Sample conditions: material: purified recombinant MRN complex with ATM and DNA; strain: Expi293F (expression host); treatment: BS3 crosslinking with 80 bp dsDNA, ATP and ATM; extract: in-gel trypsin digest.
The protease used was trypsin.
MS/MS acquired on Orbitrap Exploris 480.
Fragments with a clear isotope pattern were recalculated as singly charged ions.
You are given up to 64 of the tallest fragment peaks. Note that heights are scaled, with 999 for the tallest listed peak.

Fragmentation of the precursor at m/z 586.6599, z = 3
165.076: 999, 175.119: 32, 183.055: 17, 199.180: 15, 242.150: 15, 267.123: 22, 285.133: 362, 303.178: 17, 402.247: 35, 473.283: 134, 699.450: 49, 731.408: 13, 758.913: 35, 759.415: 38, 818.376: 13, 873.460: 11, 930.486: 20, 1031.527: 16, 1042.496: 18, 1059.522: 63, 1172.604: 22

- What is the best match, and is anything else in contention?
  LQFRDVNGELIAVQR
Confidence: 99%
Other possibilities: -

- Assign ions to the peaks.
  175.119 is y1, 242.150 is b2, 303.178 is y2, 402.247 is y3, 473.283 is y4, 699.450 is y6, 758.913 is y13(2+), 759.415 is b6, 873.460 is b7, 930.486 is b8, 1031.527 is a9, 1042.496 is b9-NH3, 1059.522 is b9, 1172.604 is b10

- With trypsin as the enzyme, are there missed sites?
  The enzyme failed to cut after R4, giving a count of 1.

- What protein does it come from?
  DNA repair protein RAD50 (RAD50, Q92878), residues 84 to 98.

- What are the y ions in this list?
  y1, y2, y3, y4, y6 and y13.

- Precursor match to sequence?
  Expected m/z 586.6601; deviation -0.3 ppm.